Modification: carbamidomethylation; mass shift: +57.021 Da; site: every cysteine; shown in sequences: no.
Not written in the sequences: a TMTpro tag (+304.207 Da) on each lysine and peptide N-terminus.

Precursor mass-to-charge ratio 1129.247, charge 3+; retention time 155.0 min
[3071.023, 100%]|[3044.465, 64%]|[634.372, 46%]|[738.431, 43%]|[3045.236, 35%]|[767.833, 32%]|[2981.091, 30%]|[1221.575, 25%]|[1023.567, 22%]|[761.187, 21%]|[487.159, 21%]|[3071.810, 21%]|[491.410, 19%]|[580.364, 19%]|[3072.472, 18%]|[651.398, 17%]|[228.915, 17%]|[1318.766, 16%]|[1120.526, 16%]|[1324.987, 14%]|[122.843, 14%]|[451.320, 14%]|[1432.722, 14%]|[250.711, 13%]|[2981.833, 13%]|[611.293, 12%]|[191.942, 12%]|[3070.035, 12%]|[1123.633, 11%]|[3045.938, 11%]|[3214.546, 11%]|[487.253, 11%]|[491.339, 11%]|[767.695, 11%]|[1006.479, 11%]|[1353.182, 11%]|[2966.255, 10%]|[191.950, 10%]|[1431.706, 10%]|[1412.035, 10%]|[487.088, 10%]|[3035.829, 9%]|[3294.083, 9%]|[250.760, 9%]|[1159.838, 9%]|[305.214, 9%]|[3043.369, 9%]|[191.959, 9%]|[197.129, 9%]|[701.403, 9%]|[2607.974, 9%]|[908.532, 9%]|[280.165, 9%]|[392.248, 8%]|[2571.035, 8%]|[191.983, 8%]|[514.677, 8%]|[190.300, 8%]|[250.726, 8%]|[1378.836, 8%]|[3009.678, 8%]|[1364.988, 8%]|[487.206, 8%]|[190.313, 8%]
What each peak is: y1 = 451.320 | y2 = 580.364 | y3 = 651.398 | y4 = 738.431 | y6 = 908.532 | y7 = 1023.567 | y10 = 1318.766 | b1 = 392.248 | b3 = 634.372 | b6 = 1006.479 | b7 = 1120.526 | b8 = 1221.575 | b10 = 1431.706 | y11-H3PO4(2+) = 701.403 | internal PCDN = 487.159 | tag ion = 305.214 | b10+i = 1432.722
Assignment: SLEPCDNTPIIDNIT[Phospho]PVVDGISAEK
Confidence: 0.99
Modified residues: phosphorylation on T15
Formula: C131[13C]14H240N31[15N]4O52PS
Monoisotopic mass: 3384.7021 Da
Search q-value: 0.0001

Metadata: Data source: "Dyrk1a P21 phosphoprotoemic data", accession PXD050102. This one is from Mus musculus. Recorded for this sample: material: whole brain; time: postnatal day 21; extract: phosphopeptide immunoaffinity enrichment. Protein cleavage by trypsin. Fragment spectra were generated by HCD and measured on Orbitrap Fusion.